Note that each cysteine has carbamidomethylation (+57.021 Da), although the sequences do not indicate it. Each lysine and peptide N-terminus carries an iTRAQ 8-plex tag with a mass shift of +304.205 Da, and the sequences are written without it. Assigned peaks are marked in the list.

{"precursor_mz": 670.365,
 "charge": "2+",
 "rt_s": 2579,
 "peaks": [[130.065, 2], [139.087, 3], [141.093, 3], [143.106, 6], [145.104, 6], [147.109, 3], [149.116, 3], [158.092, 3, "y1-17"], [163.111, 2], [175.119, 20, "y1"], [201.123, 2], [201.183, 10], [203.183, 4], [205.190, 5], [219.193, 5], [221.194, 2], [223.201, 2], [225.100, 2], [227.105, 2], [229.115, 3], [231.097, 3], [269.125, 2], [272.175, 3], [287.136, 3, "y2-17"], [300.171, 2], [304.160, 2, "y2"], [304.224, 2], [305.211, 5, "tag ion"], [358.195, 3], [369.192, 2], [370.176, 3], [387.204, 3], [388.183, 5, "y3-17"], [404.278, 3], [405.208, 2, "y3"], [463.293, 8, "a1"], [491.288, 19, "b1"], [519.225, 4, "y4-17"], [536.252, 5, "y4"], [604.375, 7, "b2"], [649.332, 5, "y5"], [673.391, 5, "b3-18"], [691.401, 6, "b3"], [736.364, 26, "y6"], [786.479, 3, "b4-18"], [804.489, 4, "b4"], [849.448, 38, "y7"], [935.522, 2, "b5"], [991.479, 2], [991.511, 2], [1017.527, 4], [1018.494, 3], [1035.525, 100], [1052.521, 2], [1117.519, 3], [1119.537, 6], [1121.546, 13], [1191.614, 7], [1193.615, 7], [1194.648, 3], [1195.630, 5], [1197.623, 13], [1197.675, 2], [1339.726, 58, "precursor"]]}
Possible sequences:
* WISIMTER 0.99
Cleavages seen: 7 of 7 | Protein match: Annexin (ANXA2, A0ABI8A2I2) | Measured neutral mass: 1338.715 Da | Order taken from the database: none

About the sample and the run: The biological material was derived from Felis catus. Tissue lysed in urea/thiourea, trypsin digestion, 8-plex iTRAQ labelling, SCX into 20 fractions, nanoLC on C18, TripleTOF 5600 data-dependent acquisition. The sample: time: 7 days post-infection. Proteins were subjected to digestion with trypsin. Tandem mass spectra were obtained on TripleTOF 5600.